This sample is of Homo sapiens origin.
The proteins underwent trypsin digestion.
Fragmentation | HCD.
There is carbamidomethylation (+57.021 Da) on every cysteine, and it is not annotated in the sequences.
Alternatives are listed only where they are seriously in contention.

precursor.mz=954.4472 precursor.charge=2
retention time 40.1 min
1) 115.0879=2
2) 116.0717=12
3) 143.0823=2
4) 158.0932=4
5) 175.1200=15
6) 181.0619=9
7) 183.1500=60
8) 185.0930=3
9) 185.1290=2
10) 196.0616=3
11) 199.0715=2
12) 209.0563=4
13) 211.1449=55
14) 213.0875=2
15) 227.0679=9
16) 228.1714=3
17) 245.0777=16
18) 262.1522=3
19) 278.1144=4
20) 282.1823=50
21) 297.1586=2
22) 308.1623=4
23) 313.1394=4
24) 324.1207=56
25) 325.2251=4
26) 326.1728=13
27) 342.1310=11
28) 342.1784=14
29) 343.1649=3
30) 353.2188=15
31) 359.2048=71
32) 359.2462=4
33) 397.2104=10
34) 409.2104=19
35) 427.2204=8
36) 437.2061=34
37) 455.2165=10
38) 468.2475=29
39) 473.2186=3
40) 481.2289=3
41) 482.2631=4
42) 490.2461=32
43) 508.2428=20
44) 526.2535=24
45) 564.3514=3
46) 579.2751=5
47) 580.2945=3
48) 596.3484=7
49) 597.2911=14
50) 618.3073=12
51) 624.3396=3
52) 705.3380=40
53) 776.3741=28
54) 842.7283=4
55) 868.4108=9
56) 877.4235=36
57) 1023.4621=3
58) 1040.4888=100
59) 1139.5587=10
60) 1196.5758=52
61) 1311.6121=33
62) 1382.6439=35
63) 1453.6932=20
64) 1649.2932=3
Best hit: EDPLAADGVYTASQMPSR (99%)
Chemical formula: C80H126N22O30S; Observed mass: 1906.880 Da
Identified fragments:
y9 1040.4888
y3 359.2048
internal PL-CO 183.1500
b3-H2O 324.1207
internal PL 211.1449
y11 1196.5758
internal PLA 282.1823
y6 705.3380
y8 877.4235
y13 1382.6439
b4-H2O 437.2061
y12 1311.6121
y4 490.2461
internal PLAAD 468.2475
y7 776.3741
b5 526.2535
y14 1453.6932
b5-H2O 508.2428
b2 245.0777
internal PLAA 353.2188
y1 175.1200
b6 597.2911
y3-NH3 342.1784
internal DPL 326.1728
y5 618.3073
b3 342.1310
y10 1139.5587
internal DPLA 397.2104
b4 455.2165
b9 868.4108
b2-H2O 227.0679
a4 427.2204
b6-H2O 579.2751
y1-NH3 158.0932
internal ADGV 343.1649
internal PS 185.0930
y4-NH3 473.2186
y9-NH3 1023.4621
y2 262.1522
internal AA 143.0823
internal AA-CO 115.0879
internal LA 185.1290
internal DP 213.0875